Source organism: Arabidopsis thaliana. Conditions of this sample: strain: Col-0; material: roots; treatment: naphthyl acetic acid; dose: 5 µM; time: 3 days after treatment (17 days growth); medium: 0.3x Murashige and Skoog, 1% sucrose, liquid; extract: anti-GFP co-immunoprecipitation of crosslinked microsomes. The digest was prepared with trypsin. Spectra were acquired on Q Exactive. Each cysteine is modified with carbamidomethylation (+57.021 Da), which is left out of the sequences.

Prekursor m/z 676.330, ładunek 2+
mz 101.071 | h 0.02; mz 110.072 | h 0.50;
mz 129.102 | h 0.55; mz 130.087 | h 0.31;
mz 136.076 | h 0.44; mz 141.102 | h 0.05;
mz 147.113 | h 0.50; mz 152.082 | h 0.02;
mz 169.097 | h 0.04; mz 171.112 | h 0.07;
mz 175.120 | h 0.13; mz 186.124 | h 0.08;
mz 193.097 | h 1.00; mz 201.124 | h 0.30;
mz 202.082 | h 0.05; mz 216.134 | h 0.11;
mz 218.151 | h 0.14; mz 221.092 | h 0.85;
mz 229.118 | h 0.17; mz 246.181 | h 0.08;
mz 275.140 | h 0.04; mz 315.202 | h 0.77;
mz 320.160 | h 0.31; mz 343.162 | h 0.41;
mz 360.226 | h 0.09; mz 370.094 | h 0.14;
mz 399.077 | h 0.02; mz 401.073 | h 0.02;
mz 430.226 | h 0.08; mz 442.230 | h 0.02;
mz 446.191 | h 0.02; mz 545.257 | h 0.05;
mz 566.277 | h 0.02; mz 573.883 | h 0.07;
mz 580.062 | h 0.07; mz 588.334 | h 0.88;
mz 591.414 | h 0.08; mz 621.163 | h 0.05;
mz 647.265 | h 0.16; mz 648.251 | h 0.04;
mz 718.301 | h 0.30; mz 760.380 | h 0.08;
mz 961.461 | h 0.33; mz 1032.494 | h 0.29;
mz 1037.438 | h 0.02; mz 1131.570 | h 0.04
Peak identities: y1-18 = 129.10, y1-17 = 130.09, imm(Y) = 136.08, internal-PA-28 = 141.10, y1 = 147.11, internal-PA = 169.10, internal-VA = 171.11, a2 = 193.10, y2-17 = 201.12, internal-SN = 202.08, internal-SK = 216.13, y2 = 218.15, b2 = 221.09, y3 = 315.20, b3 = 320.16, y4 = 430.23, internal-SKDD = 446.19, y5 = 545.26, y11^2 = 566.28, y7 = 760.38, y9 = 961.46, y10 = 1032.49, b10 = 1037.44, y11 = 1131.57
Proposed peptide: GYVASNSKDDPAK
Confidence in the match: 0.99
Formula: C57H90N16O22; Matched intensity: 66%; Cleavages seen: 9 of 12; Neutral mass: 1350.645 Da